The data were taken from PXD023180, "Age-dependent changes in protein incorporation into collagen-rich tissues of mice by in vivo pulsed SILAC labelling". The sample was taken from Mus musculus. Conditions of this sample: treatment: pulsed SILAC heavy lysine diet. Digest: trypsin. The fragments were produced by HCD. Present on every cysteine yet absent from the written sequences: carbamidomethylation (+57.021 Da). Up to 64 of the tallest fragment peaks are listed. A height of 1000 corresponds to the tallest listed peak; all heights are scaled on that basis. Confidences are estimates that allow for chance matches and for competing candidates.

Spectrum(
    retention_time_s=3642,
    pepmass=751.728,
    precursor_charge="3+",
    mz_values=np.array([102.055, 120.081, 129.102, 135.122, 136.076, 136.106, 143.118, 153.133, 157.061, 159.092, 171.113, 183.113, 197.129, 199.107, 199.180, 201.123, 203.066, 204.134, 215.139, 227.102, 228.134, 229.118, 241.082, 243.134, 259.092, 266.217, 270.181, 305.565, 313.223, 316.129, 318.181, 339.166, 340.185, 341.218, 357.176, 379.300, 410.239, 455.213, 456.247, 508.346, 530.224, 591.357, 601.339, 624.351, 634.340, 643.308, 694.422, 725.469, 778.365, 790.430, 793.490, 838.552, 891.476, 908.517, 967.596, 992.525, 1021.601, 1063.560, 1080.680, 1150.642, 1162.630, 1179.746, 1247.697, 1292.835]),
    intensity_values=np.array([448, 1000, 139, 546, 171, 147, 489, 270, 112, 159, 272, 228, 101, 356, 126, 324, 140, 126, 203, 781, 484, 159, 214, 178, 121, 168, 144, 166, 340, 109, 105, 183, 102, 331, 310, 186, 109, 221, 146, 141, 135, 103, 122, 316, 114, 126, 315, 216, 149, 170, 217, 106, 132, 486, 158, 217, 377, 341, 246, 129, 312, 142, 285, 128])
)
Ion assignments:
| m/z | ion |
|---|---|
| 153.13 | y1 |
| 266.22 | y2 |
| 379.30 | y3 |
| 508.35 | y4 |
| 694.42 | y5 |
| 793.49 | y6 |
| 908.52 | y7 |
| 1021.60 | y8 |
| 1150.64 | y9 |
| 1247.70 | y10 |
| 624.35 | y10^2 |
| 229.12 | b2 |
| 135.12 | y1-H2O |
| 136.11 | y1-NH3 |
| 601.34 | b5-H2O |
| 102.06 | a1 |
| 201.12 | a2 |
| 340.19 | PEI internal |
| 455.21 | PEID internal |
| 530.22 | DVWE internal |
| 159.09 | W immonium |
Top hit: EVK[Label:13C(6)]QQEEEPEIDVWELLK[Label:13C(6)] - 98%
Modifications: a heavy SILAC label on K3 and a heavy SILAC label on K18
Elemental formula: C88[13C]12H157N23O35
Explained intensity: 35%
Backbone bonds with an ion: 11 of 17
Protein's organism: Mus musculus
Stretches of unproven order: E1-V2, K3-E8